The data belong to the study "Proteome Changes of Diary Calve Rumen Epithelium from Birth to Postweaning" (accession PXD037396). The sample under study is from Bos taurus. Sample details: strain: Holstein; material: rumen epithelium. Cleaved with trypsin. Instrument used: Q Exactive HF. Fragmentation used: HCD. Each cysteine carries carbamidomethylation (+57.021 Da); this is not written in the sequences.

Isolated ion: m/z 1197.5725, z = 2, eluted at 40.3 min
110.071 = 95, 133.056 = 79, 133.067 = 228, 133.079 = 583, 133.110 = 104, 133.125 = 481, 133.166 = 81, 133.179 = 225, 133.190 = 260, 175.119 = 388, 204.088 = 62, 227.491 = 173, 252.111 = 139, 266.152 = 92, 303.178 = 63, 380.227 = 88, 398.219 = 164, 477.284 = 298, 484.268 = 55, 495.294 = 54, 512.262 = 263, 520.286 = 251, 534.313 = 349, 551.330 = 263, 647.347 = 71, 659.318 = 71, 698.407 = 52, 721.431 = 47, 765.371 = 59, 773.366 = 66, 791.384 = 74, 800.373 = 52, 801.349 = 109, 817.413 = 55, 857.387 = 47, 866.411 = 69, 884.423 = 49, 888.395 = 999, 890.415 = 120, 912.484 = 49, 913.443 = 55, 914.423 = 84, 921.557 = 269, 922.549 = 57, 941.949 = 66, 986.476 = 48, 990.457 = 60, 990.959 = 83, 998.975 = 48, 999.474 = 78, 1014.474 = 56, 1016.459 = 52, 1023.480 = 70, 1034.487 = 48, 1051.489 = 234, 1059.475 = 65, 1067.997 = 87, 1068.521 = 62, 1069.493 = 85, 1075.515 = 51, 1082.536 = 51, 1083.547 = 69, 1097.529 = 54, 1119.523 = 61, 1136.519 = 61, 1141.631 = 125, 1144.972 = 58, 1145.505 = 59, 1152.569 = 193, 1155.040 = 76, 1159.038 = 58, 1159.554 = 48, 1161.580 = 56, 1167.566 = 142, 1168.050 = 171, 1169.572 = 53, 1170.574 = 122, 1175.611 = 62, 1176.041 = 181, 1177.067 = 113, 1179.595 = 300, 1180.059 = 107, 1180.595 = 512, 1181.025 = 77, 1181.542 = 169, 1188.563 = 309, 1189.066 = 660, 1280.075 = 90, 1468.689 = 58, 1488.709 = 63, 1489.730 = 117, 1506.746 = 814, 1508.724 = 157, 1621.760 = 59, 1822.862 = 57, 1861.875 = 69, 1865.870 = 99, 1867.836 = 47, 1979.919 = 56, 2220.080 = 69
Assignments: nothing assigned
Suggested sequence: unidentified
Precursor neutral mass: 2393.130 Da